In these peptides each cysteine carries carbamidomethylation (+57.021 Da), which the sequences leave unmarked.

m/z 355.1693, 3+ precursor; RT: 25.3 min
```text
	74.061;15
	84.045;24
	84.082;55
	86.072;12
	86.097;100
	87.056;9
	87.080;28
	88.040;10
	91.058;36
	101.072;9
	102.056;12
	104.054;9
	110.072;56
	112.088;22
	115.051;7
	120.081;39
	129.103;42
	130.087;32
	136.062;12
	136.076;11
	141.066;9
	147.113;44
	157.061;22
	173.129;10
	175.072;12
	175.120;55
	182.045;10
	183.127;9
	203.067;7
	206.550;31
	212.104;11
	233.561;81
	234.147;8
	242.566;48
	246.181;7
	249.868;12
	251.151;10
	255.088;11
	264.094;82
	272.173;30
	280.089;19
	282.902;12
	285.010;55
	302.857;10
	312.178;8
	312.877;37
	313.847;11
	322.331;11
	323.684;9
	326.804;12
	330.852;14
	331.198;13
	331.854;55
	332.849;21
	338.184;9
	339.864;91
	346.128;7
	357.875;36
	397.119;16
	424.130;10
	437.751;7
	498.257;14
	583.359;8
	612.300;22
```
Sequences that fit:
1. SDMM[+15.9949]SHLVK (uncertain, 50%)
2. SDM[+15.9949]MSHLVK (uncertain, 40%)
Protein: DNA replication licensing factor MCM5 (MCM5, P33992)
Residues: 142-150
Organism: Homo sapiens
Precursor neutral mass: 1062.486 Da
Identified fragments under the best match: 74.061 -> y1 2+, 84.082 -> imm. K-NH3, 86.097 -> imm. L/I, 88.040 -> imm. D, 104.054 -> imm. M, 110.072 -> imm. H, 129.103 -> y1-H2O, 130.087 -> y1-NH3, 147.113 -> y1, 175.072 -> a2, 203.067 -> b2, 246.181 -> y2, 583.359 -> y5

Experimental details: Material from Homo sapiens was analysed. The sample: time: 3 h; method: label-free. Proteins were subjected to digestion with trypsin. Frag. method: HCD.